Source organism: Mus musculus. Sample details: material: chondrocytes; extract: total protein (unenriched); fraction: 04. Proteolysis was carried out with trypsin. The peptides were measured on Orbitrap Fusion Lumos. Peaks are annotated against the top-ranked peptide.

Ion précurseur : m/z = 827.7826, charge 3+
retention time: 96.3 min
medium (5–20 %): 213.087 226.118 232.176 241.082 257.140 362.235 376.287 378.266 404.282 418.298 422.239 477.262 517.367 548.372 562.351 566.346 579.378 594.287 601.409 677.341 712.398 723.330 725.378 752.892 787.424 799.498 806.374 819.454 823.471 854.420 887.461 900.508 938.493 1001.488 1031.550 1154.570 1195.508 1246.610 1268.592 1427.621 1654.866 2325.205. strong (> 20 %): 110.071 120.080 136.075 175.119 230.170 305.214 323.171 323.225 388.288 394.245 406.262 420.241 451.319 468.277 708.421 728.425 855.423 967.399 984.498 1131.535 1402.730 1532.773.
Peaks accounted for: 451.319 (y1 +K(tmtpro)), 579.378 (y2 +Q), 708.421 (y3 +E), 1031.550 (y14++), 420.241 (b1 +(tmtpro)-D), 1532.773 (b10), 887.461 (b12++ +LQ), 562.351 (y2-NH3), 819.454 (y4-NH3), 787.424 (b4-NH3), 900.508 (b5-NH3), 305.214 (intact tag)
Peptide: (tmtpro)-DIRDLLEEDELQEQK(tmtpro)
Confidence: fairly confident, 90%
Mods: a TMTpro tag on the N-terminus and a TMTpro tag on K15
Elemental formula: C94[13C]14H179N23[15N]4O38
Theoretical neutral mass: 2480.3255 Da
Mass error: +0.2 ppm
Explained intensity: 24%
Cleavages seen: 5 of 14
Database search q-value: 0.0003
Protein: Tyrosine-protein phosphatase non-receptor type 23 (Ptpn23, Q6PB44)
Location: 458-472
Taxon: Mus musculus
Observed mass: 2480.326 Da
Order not shown by the fragments: I2-E10, L11-Q12